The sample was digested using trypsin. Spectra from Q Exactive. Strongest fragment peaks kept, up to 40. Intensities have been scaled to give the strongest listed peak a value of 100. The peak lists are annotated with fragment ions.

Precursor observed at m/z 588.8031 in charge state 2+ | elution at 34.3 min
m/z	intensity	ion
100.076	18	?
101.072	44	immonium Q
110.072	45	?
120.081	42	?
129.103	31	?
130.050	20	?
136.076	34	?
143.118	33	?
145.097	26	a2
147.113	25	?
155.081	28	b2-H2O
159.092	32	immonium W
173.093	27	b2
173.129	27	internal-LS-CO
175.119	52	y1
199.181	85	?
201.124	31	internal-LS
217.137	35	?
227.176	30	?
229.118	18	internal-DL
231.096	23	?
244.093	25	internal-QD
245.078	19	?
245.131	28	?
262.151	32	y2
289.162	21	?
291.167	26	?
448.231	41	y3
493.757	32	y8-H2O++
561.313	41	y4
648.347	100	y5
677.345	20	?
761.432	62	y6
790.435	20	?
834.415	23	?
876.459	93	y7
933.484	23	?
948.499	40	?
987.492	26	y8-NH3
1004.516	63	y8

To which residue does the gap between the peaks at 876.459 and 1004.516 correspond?
The interval measures 128.057 and matches glutamine (Q), residue mass 128.059.

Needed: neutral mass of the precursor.
Evaluating 2 × (m/z − 1.00728) gives 1175.592 Da.

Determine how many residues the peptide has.
10 residues.

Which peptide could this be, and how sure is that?
ATQDLSLWSR (0.99)

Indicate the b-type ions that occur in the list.
b2.

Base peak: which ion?
At m/z 648.347: y5, corresponding to the last 5 residues (SLWSR), charge 1+.

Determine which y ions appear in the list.
y1, y2, y3, y4, y5, y6, y7 and y8.